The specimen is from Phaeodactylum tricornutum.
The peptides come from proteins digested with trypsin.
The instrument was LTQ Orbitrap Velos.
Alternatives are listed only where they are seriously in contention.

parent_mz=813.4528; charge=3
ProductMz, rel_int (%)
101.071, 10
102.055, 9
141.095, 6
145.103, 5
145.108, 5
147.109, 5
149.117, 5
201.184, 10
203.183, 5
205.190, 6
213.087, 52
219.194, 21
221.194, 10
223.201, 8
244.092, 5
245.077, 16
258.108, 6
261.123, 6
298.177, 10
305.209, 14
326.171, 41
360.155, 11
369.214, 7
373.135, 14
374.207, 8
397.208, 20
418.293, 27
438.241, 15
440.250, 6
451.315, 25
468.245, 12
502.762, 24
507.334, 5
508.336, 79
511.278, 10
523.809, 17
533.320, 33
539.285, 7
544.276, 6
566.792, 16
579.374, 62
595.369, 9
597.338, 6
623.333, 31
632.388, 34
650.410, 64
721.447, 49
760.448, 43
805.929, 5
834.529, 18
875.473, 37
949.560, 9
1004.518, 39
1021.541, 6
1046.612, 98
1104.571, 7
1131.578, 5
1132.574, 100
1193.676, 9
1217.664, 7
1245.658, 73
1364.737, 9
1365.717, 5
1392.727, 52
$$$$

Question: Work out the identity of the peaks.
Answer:
imm(Q)	101.071
imm(E)	102.055
internal-PD	213.087
internal-QD	244.092
internal-DE	245.077
internal-EQ	258.108
cleaved tag	305.209
internal-PDL	326.171
internal-FPD	360.155
internal-QDE	373.135
internal-PDLA	397.208
b1	418.293
y1	451.315
internal-PDLAA	468.245
y2	508.336
y8++	523.809
b2	533.320
y3	579.374
y9++	597.338
b3	632.388
y4	650.410
y5	721.447
b4	760.448
y6	834.529
b5	875.473
y7	949.560
b6	1004.518
y8	1046.612
a7	1104.571
b7	1132.574
y9	1193.676
a8	1217.664
b8	1245.658
a9	1364.737
b9	1392.727

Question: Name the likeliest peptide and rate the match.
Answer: [iTRAQ8plex]-LDVQDEQLFPDLAAAGK[iTRAQ8plex]
ID confidence: 99%

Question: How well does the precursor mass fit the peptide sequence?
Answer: Expected m/z 813.4511; deviation +2.1 ppm.

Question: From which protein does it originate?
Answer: Uncharacterized protein (PHATRDRAFT_31811, B7FPE7), residues 296 to 312.

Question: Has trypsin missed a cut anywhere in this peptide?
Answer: Count: 0.